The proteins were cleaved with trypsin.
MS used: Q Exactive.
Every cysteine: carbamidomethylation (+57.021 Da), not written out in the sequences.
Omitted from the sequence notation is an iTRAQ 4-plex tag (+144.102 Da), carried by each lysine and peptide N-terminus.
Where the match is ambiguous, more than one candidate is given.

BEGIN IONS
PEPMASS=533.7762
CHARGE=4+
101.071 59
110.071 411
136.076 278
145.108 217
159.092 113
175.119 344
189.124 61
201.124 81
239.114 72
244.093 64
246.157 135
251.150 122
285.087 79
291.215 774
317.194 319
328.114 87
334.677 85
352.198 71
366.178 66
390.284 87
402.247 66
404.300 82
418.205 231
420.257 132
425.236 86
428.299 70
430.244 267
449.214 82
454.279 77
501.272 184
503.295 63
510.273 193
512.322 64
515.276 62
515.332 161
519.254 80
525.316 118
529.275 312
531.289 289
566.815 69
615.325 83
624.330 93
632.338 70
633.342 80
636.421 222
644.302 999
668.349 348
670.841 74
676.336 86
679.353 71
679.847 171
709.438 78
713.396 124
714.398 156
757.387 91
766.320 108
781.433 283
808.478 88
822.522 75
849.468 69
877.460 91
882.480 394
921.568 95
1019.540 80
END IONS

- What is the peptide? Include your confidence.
  TAPDDLQDLHTLHLQDR
Reliability: firm
Could also be: n/a

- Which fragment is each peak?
  - 644.302: b5
- 110.071: imm H
- 882.480: y7
- 668.349: y5
- 175.119: y1
- 317.194: b2
- 529.275: b4
- 531.289: y4
- 781.433: y6
- 418.205: y3
- 145.108: cleaved tag
- 510.273: y8(2+)
- 501.272: y8-H2O(2+)
- 679.847: y11-NH3(2+)
- 246.157: b1
- 251.150: int. LH
- 624.330: y10(2+)
- 757.387: b6
- 328.114: int. PDD
- 676.336: b11(2+)
- 334.677: y5(2+)
- 615.325: y10-H2O(2+)
- 1019.540: y8
- 239.114: int. HT
- 679.353: y11-H2O(2+)
- 352.198: int. LHT
- 566.815: y9(2+)
- 366.178: int. DLH
- 244.093: int. QD
- 101.071: imm Q